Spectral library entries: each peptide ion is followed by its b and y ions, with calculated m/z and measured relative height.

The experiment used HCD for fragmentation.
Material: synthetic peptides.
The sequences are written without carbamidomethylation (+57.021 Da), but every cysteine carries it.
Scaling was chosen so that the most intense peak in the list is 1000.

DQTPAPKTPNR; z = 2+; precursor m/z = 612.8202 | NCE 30
mz:175.119; y:70; id:y1
mz:244.093; y:600; id:b2
mz:345.140; y:280; id:b3
mz:356.709; y:240; id:y6++
mz:386.215; y:120; id:y3
mz:392.227; y:60; id:y7++
mz:440.754; y:930; id:y8++
mz:487.262; y:100; id:y4
mz:491.277; y:380; id:y9++
mz:513.230; y:30; id:b5
mz:555.307; y:250; id:y10++
mz:615.357; y:30; id:y5
mz:712.410; y:460; id:y6
mz:783.447; y:80; id:y7
mz:839.426; y:40; id:b8
mz:880.500; y:1000; id:y8
mz:981.548; y:160; id:y9
mz:1050.521; y:10; id:b10

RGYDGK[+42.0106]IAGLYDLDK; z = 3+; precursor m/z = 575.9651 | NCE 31
mz:147.113; y:40; id:y1
mz:262.140; y:100; id:y2
mz:360.177; y:160; id:b6++
mz:375.224; y:130; id:y3
mz:383.703; y:20; id:y6++
mz:416.719; y:40; id:b7++
mz:452.238; y:20; id:b8++
mz:480.749; y:20; id:b9++
mz:490.251; y:150; id:y4
mz:492.220; y:110; id:b4
mz:549.242; y:80; id:b5
mz:653.314; y:290; id:y5
mz:719.347; y:1000; id:b6
mz:766.398; y:110; id:y6
mz:823.420; y:610; id:y7
mz:832.431; y:240; id:b7
mz:894.457; y:610; id:y8
mz:903.468; y:30; id:b8
mz:960.490; y:110; id:b9
mz:1007.541; y:160; id:y9

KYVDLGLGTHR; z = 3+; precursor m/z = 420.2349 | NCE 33
mz:156.593; y:50; id:y2++
mz:175.119; y:260; id:y1
mz:207.116; y:40; id:y3++
mz:235.627; y:90; id:y4++
mz:292.166; y:80; id:b2
mz:312.178; y:140; id:y2
mz:320.680; y:30; id:y6++
mz:377.222; y:20; id:y7++
mz:391.234; y:50; id:b3
mz:413.226; y:140; id:y3
mz:434.735; y:10; id:y8++
mz:470.247; y:1000; id:y4
mz:484.270; y:10; id:y9++
mz:506.261; y:310; id:b4
mz:583.331; y:180; id:y5
mz:619.345; y:30; id:b5
mz:640.353; y:320; id:y6
mz:676.366; y:230; id:b6
mz:753.437; y:70; id:y7
mz:868.464; y:140; id:y8
mz:967.532; y:20; id:y9

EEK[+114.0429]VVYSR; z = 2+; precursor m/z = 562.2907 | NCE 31
mz:175.119; y:80; id:y1
mz:259.092; y:20; id:b2
mz:262.151; y:220; id:y2
mz:425.214; y:640; id:y3
mz:433.248; y:140; id:y6++
mz:501.230; y:120; id:b3
mz:524.283; y:1000; id:y4
mz:600.299; y:20; id:b4
mz:623.351; y:770; id:y5
mz:699.367; y:10; id:b5
mz:865.489; y:220; id:y6

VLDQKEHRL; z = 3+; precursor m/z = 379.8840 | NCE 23
mz:213.160; y:70; id:b2
mz:288.203; y:20; id:y2
mz:328.187; y:20; id:b3
mz:341.703; y:30; id:y5++
mz:405.733; y:150; id:y6++
mz:425.262; y:70; id:y3
mz:463.246; y:880; id:y7++
mz:519.788; y:1000; id:y8++
mz:554.305; y:90; id:y4
mz:682.399; y:60; id:y5
mz:810.458; y:10; id:y6

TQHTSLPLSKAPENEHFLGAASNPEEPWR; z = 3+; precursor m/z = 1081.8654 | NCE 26
mz:230.114; y:167; id:b2
mz:367.172; y:1000; id:b3
mz:458.251; y:500; id:y3
mz:468.220; y:500; id:b4
mz:555.252; y:500; id:b5
mz:587.294; y:500; id:y4
mz:668.336; y:1000; id:b6
mz:805.889; y:167; id:y14++
mz:813.389; y:667; id:y6
mz:885.942; y:333; id:b16++
mz:927.432; y:333; id:y7
mz:959.476; y:333; id:b17++
mz:1014.464; y:333; id:y8
mz:1016.018; y:500; id:b18++
mz:1040.480; y:667; id:y18++
mz:1085.501; y:500; id:y9
mz:1093.600; y:167; id:b10
mz:1156.538; y:167; id:y10
mz:1213.560; y:1000; id:y11
mz:1288.630; y:833; id:y23++
mz:1326.644; y:667; id:y12
mz:1345.172; y:167; id:y24++
mz:1388.688; y:167; id:y25++
mz:1439.212; y:167; id:y26++
mz:1473.712; y:333; id:y13

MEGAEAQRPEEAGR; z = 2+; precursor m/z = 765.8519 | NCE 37
mz:175.119; y:470; id:y1
mz:232.140; y:80; id:y2
mz:261.090; y:340; id:b2
mz:303.178; y:690; id:y3
mz:318.112; y:470; id:b3
mz:389.149; y:120; id:b4
mz:432.220; y:330; id:y4
mz:507.260; y:620; id:y9++
mz:518.192; y:80; id:b5
mz:589.229; y:70; id:b6
mz:635.810; y:690; id:y12++
mz:658.315; y:1000; id:y6
mz:700.332; y:110; id:y13++
mz:873.388; y:210; id:b8
mz:1099.484; y:200; id:b10
mz:1228.526; y:270; id:b11
mz:1356.585; y:120; id:b13

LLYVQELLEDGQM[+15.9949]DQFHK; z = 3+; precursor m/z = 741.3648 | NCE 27
mz:147.113; y:70; id:y1
mz:227.175; y:790; id:b2
mz:284.172; y:100; id:y2
mz:390.239; y:320; id:b3
mz:431.240; y:60; id:y3
mz:489.307; y:60; id:b4
mz:503.724; y:60; id:y8++
mz:559.299; y:90; id:y4
mz:561.238; y:60; id:y9++
mz:625.759; y:100; id:y10++
mz:674.326; y:50; id:y5
mz:682.301; y:170; id:y11++
mz:738.843; y:180; id:y12++
mz:746.408; y:90; id:b6
mz:803.364; y:270; id:y13++
mz:821.361; y:70; id:y6
mz:867.394; y:540; id:y14++
mz:916.928; y:450; id:y15++
mz:949.420; y:10; id:y7
mz:998.459; y:1000; id:y16++
mz:1006.441; y:180; id:y8
mz:1055.001; y:110; id:y17++
mz:1121.468; y:170; id:y9
mz:1250.511; y:180; id:y10
mz:1363.595; y:130; id:y11
mz:1476.679; y:40; id:y12
mz:1605.721; y:30; id:y13

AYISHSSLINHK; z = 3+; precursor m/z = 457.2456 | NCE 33
mz:147.113; y:230; id:y1
mz:235.108; y:460; id:b2
mz:256.153; y:20; id:y4++
mz:284.172; y:370; id:y2
mz:398.215; y:380; id:y3
mz:399.727; y:20; id:y7++
mz:468.257; y:870; id:y8++
mz:511.299; y:250; id:y4
mz:511.773; y:1000; id:y9++
mz:568.315; y:690; id:y10++
mz:572.283; y:10; id:b5
mz:624.383; y:140; id:y5
mz:649.846; y:240; id:y11++
mz:711.415; y:370; id:y6
mz:746.347; y:40; id:b7
mz:798.447; y:880; id:y7
mz:859.431; y:20; id:b8
mz:935.506; y:100; id:y8
mz:972.515; y:10; id:b9
mz:1022.538; y:140; id:y9

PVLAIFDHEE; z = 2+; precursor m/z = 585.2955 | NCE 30
mz:148.060; y:40; id:y1
mz:197.128; y:960; id:b2
mz:277.103; y:10; id:y2
mz:310.213; y:340; id:b3
mz:381.250; y:270; id:b4
mz:414.162; y:260; id:y3
mz:447.248; y:50; id:b8++
mz:487.235; y:20; id:y8++
mz:494.334; y:50; id:b5
mz:511.769; y:70; id:b9++
mz:529.189; y:200; id:y4
mz:641.402; y:20; id:b6
mz:676.257; y:320; id:y5
mz:756.429; y:50; id:b7
mz:789.341; y:350; id:y6
mz:860.378; y:500; id:y7
mz:893.488; y:20; id:b8
mz:973.463; y:1000; id:y8
mz:1072.531; y:180; id:y9

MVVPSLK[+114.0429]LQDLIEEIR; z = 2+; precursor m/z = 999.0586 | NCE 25
mz:175.119; y:20; id:y1
mz:231.116; y:80; id:b2
mz:288.203; y:20; id:y2
mz:330.185; y:50; id:b3
mz:417.246; y:10; id:y3
mz:546.288; y:30; id:y4
mz:627.353; y:20; id:b6
mz:659.372; y:20; id:y5
mz:742.428; y:10; id:y11++
mz:772.456; y:20; id:y6
mz:834.470; y:1000; id:y13++
mz:869.491; y:30; id:b7
mz:884.004; y:220; id:y14++
mz:887.483; y:30; id:y7
mz:982.575; y:20; id:b8
mz:1015.542; y:40; id:y8
mz:1128.626; y:60; id:y9
mz:1370.764; y:50; id:y10
mz:1570.880; y:20; id:y12
mz:1667.933; y:80; id:y13